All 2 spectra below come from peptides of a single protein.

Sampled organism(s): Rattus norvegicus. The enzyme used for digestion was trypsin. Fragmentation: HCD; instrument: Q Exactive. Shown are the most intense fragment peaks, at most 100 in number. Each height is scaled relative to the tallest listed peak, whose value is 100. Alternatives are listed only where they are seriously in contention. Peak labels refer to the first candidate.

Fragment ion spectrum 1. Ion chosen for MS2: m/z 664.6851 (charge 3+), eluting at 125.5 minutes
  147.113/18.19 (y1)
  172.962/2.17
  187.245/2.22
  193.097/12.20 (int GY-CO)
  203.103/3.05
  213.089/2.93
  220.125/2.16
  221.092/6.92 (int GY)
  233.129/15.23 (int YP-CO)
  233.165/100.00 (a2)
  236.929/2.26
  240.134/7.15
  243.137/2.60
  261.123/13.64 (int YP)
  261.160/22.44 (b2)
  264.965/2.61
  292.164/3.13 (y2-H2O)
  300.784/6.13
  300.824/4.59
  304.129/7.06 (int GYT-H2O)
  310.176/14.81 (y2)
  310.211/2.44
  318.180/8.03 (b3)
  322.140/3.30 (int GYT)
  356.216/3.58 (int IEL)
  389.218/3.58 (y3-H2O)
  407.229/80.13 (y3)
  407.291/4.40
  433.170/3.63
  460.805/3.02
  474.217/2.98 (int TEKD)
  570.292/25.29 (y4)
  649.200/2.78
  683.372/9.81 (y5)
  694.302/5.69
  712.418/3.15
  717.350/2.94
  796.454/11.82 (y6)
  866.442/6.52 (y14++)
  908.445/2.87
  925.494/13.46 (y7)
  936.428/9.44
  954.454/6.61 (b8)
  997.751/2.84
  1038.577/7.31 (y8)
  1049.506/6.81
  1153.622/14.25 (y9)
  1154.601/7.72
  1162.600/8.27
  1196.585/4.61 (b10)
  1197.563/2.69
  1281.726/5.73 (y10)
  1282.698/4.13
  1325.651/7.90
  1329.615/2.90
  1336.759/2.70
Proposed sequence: FLGYTEKDIELLYPYK
Confidence: very strong
Alternatives: nothing close

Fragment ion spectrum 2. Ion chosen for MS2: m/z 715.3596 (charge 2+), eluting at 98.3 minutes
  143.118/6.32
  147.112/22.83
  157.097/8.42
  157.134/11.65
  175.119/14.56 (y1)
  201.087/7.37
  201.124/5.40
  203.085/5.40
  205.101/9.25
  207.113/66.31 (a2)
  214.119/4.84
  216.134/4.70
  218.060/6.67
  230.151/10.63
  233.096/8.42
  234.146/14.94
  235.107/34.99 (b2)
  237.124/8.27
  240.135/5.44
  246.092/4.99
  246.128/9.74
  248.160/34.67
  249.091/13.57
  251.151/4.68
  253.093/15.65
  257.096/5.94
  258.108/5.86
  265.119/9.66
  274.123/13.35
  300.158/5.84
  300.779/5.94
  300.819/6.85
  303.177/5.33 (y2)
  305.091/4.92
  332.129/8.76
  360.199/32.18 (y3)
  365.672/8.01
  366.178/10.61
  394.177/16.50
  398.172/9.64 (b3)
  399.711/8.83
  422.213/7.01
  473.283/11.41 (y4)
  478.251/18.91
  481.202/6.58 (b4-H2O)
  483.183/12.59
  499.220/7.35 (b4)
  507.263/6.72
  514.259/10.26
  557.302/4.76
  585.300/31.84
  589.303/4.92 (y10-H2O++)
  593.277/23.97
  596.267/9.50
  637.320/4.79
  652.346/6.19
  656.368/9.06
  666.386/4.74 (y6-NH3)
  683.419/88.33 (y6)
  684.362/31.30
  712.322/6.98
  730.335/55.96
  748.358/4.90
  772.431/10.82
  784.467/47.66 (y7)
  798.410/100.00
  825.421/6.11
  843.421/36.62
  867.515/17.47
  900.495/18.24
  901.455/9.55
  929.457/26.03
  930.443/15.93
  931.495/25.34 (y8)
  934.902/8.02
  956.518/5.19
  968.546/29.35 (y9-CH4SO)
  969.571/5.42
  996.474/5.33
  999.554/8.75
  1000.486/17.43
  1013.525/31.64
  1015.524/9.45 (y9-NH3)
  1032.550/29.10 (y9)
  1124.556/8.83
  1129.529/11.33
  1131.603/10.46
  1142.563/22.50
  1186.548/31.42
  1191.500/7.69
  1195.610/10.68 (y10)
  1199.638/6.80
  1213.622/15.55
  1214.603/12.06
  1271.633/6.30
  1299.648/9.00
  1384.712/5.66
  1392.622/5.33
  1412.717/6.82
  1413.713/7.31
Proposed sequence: SFYTM(ox)TPLLGQR
Confidence: very strong
Alternatives: nothing close

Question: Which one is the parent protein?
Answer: Epoxide hydrolase 1 (Ephx1, P07687).

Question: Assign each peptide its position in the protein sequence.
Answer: SFYTMTPLLGQR (256-267), FLGYTEKDIELLYPYK (271-286).

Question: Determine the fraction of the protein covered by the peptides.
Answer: 28 of its 455 residues (6%).